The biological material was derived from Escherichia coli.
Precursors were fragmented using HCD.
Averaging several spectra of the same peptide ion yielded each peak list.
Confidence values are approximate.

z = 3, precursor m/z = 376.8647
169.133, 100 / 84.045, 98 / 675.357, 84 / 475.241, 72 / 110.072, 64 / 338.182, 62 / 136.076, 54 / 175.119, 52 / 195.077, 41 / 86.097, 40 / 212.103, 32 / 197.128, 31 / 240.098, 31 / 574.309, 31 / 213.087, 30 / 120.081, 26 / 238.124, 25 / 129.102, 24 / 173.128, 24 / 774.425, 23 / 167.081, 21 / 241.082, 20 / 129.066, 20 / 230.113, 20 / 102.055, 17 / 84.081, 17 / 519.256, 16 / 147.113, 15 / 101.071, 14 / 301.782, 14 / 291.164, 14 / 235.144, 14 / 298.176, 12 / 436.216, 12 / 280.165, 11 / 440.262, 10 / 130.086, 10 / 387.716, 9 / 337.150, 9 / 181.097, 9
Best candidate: QEPVTVHYR (confidence 99%)
Chemical formula: C50H77N15O15; Calculated mass: 1127.5724 Da; Share of listed intensity explained: 71%; Bonds covered: 7 of 8
Matched peaks: 84.045 -> imm E-H2O; 101.071 -> a1; 102.055 -> imm E; 110.072 -> imm H; 136.076 -> imm Y; 169.133 -> int PV-CO; 175.119 -> y1; 197.128 -> int PV; 230.113 -> a2; 238.124 -> y3^2; 240.098 -> b2-H2O; 241.082 -> b2-NH3; 280.165 -> int PVT-H2O; 291.164 -> y7^3; 298.176 -> int PVT; 337.150 -> b3-H2O; 338.182 -> y2; 387.716 -> y6^2; 436.216 -> b4-H2O; 475.241 -> y3; 574.309 -> y4; 675.357 -> y5; 774.425 -> y6